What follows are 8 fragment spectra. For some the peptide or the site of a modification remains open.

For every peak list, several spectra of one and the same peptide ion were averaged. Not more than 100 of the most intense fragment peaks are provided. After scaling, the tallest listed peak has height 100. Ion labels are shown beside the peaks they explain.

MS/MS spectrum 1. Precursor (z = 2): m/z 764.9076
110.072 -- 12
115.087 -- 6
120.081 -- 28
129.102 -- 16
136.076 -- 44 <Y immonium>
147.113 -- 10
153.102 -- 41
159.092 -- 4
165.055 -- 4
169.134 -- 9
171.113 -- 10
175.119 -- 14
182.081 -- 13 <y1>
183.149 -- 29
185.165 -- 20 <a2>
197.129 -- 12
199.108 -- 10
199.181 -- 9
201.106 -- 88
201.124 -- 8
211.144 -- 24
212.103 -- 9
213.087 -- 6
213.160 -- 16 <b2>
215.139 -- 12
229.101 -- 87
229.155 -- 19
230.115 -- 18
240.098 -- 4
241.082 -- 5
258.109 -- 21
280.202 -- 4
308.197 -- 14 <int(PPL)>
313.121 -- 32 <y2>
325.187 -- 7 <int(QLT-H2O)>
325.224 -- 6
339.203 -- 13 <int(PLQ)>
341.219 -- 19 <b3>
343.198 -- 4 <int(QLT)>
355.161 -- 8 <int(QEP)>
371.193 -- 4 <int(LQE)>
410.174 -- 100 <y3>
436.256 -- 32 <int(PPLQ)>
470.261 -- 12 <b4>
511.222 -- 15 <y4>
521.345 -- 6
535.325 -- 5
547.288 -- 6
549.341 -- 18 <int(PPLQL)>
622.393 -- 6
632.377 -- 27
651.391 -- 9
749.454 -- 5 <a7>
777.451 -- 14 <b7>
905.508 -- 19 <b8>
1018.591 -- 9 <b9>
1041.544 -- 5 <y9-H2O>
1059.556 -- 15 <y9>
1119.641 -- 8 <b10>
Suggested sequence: VLQEPPLQLTPMY
Posterior probability: 99%
Other contenders: none
Elemental formula: C71H113N15O20S
Monoisotopic mass: 1527.8007 Da
Explained intensity: 43%
Taxon: Escherichia coli
Residues whose order the peaks leave open: V1-L2, P5-L7

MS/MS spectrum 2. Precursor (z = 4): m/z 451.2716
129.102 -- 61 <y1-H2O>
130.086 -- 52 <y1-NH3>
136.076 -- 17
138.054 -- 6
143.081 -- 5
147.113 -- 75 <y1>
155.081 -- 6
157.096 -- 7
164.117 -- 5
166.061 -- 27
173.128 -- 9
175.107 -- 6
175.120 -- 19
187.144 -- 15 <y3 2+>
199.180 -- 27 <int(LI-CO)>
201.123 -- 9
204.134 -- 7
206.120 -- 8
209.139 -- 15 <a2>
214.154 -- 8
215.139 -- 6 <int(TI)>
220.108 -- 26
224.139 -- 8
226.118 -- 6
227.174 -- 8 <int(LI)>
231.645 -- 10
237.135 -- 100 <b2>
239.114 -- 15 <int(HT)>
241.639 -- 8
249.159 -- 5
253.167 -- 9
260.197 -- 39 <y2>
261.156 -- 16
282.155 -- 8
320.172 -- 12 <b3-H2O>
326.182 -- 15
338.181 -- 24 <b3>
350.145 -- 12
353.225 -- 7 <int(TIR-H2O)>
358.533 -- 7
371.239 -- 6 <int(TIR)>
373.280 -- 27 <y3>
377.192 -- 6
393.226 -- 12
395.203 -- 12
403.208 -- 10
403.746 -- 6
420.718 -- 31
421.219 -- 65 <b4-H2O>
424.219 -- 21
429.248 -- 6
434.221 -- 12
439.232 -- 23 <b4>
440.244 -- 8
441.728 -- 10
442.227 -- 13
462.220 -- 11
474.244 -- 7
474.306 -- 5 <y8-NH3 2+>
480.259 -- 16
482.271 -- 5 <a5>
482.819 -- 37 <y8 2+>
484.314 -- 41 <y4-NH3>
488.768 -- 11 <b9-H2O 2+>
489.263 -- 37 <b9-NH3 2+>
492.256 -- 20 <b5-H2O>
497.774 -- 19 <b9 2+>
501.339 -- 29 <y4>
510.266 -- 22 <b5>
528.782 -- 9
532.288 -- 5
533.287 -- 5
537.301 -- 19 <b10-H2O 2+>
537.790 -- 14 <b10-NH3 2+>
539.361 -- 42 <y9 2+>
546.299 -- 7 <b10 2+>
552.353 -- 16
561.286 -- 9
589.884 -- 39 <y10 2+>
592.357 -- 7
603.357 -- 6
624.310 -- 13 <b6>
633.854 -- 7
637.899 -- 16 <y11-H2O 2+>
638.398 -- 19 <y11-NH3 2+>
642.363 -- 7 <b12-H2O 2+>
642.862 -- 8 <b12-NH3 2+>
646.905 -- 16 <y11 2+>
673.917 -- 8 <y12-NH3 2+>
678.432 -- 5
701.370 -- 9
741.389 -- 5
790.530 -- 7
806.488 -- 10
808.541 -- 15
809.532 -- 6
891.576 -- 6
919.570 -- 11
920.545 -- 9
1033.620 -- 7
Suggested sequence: VHTTANTIRPPLQLIK
Posterior probability: 99%
Other contenders: none
Elemental formula: C81H140N24O22
Monoisotopic mass: 1801.0574 Da
Explained intensity: 63%
Taxon: Escherichia coli
Residues whose order the peaks leave open: V1-H2, P11-L12

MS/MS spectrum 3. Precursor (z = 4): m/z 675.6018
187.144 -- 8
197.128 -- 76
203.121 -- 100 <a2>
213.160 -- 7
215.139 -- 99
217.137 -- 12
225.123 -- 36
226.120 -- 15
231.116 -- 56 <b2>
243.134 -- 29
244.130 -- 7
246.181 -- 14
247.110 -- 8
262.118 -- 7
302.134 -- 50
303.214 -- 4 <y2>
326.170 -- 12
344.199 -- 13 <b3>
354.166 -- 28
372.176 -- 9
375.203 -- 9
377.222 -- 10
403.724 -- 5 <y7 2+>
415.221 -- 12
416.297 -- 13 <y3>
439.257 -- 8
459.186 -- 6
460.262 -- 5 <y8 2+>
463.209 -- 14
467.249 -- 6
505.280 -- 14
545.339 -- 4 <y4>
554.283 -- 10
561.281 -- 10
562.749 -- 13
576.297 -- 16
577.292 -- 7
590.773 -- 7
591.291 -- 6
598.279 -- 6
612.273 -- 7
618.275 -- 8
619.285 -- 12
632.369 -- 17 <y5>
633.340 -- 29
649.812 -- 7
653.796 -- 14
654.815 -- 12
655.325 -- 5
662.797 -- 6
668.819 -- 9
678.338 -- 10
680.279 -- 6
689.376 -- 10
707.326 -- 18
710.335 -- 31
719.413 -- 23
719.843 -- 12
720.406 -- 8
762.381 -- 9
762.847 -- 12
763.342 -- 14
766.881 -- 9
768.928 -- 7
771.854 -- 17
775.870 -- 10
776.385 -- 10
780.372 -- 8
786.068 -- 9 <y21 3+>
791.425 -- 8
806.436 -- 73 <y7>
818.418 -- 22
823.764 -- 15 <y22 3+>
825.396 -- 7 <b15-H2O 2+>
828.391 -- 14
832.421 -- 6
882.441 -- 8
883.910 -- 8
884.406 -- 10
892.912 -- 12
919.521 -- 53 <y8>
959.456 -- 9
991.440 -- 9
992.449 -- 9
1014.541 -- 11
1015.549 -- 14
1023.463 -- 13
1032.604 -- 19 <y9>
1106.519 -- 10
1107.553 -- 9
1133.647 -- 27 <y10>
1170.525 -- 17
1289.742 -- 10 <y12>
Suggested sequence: VMLAESMRPEHEGVTILSSSELRK
Posterior probability: 99%
Other contenders: none
Elemental formula: C114H195N33O38S2
Monoisotopic mass: 2698.3782 Da
Explained intensity: 29%
Taxon: Escherichia coli
Residues whose order the peaks leave open: V1-M2, A4-E12, G13-V14, R23-K24

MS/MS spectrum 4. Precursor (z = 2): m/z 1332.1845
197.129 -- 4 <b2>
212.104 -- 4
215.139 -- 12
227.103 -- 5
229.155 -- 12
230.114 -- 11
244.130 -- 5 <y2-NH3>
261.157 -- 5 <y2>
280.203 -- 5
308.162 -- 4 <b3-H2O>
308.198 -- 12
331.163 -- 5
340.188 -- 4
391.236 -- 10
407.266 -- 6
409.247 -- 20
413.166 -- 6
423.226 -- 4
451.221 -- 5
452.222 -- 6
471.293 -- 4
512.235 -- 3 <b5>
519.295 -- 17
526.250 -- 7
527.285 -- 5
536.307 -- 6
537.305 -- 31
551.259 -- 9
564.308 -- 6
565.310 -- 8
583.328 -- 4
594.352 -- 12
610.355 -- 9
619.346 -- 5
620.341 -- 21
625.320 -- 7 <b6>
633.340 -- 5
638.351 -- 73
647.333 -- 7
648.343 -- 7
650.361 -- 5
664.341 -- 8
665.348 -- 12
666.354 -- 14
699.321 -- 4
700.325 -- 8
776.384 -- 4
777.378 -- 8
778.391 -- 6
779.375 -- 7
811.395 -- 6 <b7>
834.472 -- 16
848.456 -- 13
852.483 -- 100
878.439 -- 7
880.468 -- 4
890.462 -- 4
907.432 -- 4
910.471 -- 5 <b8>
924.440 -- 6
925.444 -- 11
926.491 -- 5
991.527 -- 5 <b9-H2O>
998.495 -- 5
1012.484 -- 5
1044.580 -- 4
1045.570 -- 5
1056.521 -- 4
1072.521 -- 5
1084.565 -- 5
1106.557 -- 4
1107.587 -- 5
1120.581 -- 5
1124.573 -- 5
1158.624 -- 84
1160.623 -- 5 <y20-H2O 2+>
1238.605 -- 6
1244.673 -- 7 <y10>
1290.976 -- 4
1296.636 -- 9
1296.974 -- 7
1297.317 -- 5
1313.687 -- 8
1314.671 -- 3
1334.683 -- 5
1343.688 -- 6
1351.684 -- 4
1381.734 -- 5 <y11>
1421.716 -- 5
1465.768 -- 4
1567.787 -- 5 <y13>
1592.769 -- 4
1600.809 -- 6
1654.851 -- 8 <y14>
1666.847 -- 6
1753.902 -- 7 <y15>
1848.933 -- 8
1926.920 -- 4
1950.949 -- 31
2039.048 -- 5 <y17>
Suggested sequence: VPEADIWVVSADHPFNLINWVNK
Posterior probability: 90%
Other contenders: none
Elemental formula: C125H183N31O34
Monoisotopic mass: 2662.3544 Da
Explained intensity: 9%
Residues whose order the peaks leave open: V1-P2, E3-D5, A11-D12, P14-V21, N22-K23

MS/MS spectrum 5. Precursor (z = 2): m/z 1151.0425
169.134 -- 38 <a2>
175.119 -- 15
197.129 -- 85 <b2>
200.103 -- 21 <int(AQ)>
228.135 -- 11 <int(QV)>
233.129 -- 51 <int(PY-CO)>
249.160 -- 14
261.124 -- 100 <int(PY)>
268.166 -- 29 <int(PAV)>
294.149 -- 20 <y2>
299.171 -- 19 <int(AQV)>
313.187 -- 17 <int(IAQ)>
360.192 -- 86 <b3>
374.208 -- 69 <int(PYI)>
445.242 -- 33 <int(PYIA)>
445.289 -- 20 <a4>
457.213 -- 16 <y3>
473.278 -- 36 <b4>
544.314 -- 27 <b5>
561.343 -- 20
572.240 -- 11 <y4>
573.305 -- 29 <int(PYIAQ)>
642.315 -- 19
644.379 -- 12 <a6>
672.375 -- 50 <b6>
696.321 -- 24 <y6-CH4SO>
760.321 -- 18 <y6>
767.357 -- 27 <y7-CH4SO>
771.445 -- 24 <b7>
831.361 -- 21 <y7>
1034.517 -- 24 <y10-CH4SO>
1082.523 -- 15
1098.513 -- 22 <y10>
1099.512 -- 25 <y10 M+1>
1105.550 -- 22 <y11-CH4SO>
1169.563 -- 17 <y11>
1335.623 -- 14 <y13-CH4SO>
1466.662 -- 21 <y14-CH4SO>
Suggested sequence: VPYIAQVMN(deam)DAPAVASTDYM(ox)K
Posterior probability: 99%
Other contenders: none
Elemental formula: C101H157N23O34S2
Monoisotopic mass: 2300.0705 Da
Explained intensity: 93%
Taxon: Escherichia coli
Residues whose order the peaks leave open: V1-P2, M8-D10, P12-V14, S16-T17, M20-K21

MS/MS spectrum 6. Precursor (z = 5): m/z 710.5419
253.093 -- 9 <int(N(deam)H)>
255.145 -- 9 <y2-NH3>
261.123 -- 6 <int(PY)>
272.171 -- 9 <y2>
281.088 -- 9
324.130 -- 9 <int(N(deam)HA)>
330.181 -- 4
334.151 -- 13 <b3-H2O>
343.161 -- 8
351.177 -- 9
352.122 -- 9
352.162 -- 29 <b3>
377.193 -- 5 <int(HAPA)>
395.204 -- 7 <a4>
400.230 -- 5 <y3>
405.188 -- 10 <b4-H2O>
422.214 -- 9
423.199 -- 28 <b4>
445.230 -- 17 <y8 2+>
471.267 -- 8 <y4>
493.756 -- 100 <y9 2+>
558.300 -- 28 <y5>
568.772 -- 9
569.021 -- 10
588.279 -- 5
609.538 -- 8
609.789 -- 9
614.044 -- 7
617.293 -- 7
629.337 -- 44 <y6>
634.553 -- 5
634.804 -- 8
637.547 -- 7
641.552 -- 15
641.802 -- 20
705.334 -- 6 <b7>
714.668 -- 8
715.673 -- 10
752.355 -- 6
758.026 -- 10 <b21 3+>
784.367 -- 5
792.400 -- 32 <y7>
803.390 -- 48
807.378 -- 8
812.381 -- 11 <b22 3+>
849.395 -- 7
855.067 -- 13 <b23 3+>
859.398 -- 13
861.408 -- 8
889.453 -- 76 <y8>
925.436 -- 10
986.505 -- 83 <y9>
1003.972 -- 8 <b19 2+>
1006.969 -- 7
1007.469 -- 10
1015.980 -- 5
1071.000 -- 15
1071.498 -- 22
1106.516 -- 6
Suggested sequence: VN(deam)HAPANAQEHEAARPSPQHQYQPPYASAQPR
Posterior probability: 80%
Other contenders: VNHAPAN(deam)AQEHEAARPSPQHQYQPPYASAQPR (10%)
Taxon: Escherichia coli

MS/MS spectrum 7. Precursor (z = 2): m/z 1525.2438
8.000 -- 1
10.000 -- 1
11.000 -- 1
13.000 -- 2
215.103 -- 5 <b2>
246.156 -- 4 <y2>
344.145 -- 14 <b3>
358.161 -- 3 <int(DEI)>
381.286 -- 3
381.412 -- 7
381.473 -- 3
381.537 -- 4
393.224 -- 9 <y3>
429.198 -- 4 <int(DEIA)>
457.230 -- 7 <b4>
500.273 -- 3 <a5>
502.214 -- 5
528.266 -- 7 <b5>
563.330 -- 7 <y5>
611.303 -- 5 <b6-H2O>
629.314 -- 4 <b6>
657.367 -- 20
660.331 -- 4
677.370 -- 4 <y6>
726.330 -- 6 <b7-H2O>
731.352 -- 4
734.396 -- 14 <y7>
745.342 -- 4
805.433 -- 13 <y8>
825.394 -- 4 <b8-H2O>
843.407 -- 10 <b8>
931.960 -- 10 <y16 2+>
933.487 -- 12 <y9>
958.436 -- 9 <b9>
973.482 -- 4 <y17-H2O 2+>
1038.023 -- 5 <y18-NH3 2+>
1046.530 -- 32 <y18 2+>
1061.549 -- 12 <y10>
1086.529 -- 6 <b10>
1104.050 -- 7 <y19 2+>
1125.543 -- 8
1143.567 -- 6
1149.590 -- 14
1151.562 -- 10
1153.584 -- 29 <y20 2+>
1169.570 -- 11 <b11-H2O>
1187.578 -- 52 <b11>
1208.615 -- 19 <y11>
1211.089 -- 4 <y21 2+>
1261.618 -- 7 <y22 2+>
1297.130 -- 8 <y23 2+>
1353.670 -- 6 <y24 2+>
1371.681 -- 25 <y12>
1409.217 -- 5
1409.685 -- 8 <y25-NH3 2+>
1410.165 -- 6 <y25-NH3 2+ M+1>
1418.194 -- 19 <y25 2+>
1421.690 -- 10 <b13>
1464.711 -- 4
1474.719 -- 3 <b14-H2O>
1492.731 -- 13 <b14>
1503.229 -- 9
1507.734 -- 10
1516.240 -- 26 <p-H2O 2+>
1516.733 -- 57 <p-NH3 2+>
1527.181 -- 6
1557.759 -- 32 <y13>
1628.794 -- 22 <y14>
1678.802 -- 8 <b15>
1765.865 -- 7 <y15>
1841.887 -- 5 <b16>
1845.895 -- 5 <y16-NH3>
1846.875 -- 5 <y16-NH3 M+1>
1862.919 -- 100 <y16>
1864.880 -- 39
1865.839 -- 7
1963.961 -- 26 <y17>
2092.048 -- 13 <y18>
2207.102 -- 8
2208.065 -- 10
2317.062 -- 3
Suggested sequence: VDEIATDVDKTPHAWYFQQAGNGIFAR
Posterior probability: 99%
Other contenders: none
Elemental formula: C138H201N37O42
Monoisotopic mass: 3048.4730 Da
Explained intensity: 79%
Taxon: Escherichia coli
Residues whose order the peaks leave open: V1-D2, G23-I24, A26-R27

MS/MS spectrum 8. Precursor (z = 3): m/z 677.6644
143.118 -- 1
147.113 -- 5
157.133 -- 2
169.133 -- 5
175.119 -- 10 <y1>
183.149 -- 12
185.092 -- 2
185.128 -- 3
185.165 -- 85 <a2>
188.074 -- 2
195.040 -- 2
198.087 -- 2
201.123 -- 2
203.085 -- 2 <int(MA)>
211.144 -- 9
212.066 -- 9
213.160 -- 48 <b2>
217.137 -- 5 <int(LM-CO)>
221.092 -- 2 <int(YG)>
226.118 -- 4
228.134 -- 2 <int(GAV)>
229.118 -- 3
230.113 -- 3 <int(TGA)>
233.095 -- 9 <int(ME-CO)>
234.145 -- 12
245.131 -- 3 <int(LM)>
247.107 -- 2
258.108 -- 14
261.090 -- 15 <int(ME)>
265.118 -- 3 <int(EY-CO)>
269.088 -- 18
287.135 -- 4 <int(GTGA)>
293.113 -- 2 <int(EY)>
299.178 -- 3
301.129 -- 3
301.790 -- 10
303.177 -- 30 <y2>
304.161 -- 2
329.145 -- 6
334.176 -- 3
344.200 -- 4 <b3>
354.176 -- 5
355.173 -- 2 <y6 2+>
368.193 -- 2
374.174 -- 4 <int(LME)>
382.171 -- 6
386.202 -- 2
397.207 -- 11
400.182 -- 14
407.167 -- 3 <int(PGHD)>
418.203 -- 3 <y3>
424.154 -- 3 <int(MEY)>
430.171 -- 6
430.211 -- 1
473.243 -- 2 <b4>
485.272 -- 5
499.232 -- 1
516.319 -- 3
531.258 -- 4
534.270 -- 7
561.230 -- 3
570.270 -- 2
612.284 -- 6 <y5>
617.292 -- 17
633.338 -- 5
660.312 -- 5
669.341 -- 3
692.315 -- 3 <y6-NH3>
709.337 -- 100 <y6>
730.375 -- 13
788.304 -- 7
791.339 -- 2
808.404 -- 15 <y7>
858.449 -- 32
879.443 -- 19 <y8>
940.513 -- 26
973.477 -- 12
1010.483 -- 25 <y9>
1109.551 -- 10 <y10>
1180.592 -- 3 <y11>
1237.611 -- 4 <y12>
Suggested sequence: VLMEYGTGAVMAVPGHDQR
Posterior probability: 99%
Other contenders: none
Elemental formula: C87H139N25O27S2
Monoisotopic mass: 2029.9714 Da
Explained intensity: 56%
Taxon: Escherichia coli
Residues whose order the peaks leave open: V1-L2, Y5-T7, G15-H16

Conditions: The sample originates from Escherichia coli. Acquired with HCD fragmentation.